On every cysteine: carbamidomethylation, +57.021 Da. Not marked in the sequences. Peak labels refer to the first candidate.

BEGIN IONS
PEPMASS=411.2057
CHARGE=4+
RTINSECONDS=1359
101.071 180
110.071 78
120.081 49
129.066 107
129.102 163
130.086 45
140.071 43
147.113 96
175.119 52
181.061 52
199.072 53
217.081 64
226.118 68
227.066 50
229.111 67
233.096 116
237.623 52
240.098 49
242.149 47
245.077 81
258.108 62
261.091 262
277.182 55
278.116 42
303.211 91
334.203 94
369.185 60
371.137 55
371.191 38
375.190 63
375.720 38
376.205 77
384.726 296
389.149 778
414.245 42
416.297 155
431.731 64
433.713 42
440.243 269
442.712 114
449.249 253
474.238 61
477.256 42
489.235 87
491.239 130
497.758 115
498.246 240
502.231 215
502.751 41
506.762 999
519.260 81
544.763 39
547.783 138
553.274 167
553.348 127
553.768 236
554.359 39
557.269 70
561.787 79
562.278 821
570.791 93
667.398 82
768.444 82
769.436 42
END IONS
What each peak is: y1 147.113 | y2 303.211 | y3 416.297 | y4^2 277.182 | y5 667.398 | y5^2 334.203 | y6 768.444 | y6^2 384.726 | y7^2 449.249 | y8^2 506.762 | y9^2 570.791 | b2 261.091 | b3 389.149 | b4 502.231 | y1-H2O 129.102 | y1-NH3 130.086 | y6-H2O^2 375.720 | y7-H2O^2 440.243 | y8-H2O^2 497.758 | y8-NH3^2 498.246 | y9-H2O^2 561.787 | y9-NH3^2 562.278 | b3-H2O 371.137 | a2 233.096 | a4 474.238 | int(DE-CO) 217.081 | int(DE-H2O) 227.066 | int(EQ-H2O) 240.098 | int(QL) 242.149 | int(DE) 245.077 | int(EQ) 258.108 | int(EQL) 371.191 | imm(Q) 101.071 | imm(H) 110.071
Match: MEQLQDETNHLRK
Estimated confidence: 99%
PTMs: none
Molecular formula: C67H112N22O24S
Error: -0.2 ppm
Bond coverage: 11 of 12
Order not fixed by the main ion series: M1-E2

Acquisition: Fragmentation = HCD. These are synthetic peptides, not a digest.